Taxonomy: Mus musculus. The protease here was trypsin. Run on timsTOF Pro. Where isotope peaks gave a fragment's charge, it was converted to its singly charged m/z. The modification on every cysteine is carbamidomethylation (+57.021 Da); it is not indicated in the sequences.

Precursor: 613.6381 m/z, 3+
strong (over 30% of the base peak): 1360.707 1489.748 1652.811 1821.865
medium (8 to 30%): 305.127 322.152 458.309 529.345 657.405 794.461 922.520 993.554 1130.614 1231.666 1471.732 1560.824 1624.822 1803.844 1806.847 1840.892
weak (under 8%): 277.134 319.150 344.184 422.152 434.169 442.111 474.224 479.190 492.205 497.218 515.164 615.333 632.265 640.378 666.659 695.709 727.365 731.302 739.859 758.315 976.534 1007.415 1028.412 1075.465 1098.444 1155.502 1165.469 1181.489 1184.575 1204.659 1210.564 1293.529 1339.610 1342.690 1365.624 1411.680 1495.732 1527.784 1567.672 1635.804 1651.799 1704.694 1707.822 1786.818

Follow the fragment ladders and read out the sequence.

The precursor is at m/z 613.6381, its charge is 3+, and its neutral mass is 1837.892 Da.

y series, reading in from the C-terminus, initial value water plus a proton (19.018):
y ion 458.309: +439.291 = an unresolved gap
y ion 529.345: +71.036 = A
y ion 657.405: +128.060 = Q
y ion 794.461: +137.056 = H
y ion 922.520: +128.059 = Q
y ion 993.554: +71.034 = A
y ion 1130.614: +137.060 = H
y ion 1231.666: +101.052 = T
y ion 1360.707: +129.041 = E
y ion 1489.748: +129.041 = E
y ion 1652.811: +163.063 = Y
MH+ - last y ion: 186.09 = W

The steps fix WYEETHAQHQA[439.291 Da], where a mass stands for residues that they leave open.

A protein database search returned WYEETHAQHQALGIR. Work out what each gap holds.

- LGIR: calculated 439.291, observed 439.291
Whole peptide: calculated 1837.886 Da, measured 1837.892.

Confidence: very high
Peaks accounted for: 1489.75 y13, 1652.81 y14, 1360.71 y12, 529.35 y5, 993.55 y9, 794.46 y7, 657.41 y6, 1471.73 y13-H2O, 1231.67 y11, 322.15 a2, 1130.61 y10, 922.52 y8, 458.31 y4, 1293.53 b10-NH3, 1342.69 y12-H2O, 976.53 y9-NH3, 1165.47 b9-NH3, 640.38 y6-NH3, 1028.41 b8-NH3, 479.19 b3